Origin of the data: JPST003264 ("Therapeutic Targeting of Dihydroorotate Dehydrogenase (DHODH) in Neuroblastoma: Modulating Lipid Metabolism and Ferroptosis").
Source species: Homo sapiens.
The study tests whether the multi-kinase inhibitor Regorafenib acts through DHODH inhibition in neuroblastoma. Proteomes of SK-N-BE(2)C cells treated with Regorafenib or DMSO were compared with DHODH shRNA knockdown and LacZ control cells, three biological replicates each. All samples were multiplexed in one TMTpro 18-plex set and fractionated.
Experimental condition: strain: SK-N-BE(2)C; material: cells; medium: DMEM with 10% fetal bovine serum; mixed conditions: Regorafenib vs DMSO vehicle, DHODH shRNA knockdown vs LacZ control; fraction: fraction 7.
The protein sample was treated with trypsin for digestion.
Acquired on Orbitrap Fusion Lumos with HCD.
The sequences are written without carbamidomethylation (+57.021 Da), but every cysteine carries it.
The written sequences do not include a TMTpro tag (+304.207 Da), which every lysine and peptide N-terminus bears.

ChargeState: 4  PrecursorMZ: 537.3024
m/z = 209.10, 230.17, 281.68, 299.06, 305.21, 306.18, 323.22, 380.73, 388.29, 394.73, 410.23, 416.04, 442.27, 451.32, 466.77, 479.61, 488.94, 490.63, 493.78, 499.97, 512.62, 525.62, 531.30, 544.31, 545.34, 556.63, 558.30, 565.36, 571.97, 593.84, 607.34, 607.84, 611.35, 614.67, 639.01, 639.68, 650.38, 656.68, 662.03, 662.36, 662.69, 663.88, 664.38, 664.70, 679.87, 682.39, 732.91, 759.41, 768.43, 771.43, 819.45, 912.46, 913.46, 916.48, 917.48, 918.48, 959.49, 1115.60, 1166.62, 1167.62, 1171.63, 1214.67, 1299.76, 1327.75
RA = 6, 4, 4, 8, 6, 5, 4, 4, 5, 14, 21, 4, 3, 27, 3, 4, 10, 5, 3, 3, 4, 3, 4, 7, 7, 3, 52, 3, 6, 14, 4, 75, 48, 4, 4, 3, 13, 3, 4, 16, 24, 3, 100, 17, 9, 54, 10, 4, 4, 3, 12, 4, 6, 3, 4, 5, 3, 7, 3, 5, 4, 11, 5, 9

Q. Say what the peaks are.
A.
  451.32 y1
  611.35 y2
  306.18 y2++
  682.39 y3
  819.45 y4
  410.23 y4++
  466.77 y5++
  679.87 y9++
  281.68 b2++
  394.73 b4++
  493.78 b6++
  1115.60 b7
  558.30 b7++
  1214.67 b8
  607.84 b8++
  1327.75 b9
  664.38 b9++
  732.91 b10++
  488.94 b10+++
  768.43 b11++
  512.62 b11+++
  545.34 b2-NH3
  771.43 b4-NH3
  1299.76 a9
  209.10 int. HA
  305.21 whole tag

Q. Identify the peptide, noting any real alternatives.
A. TRPEPTEVLHACK, probability 0.99

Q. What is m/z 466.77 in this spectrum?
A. The ion y5++ accounts for m/z 466.77: the last 5 residues (LHACK), charge 2+.

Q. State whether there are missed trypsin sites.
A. No.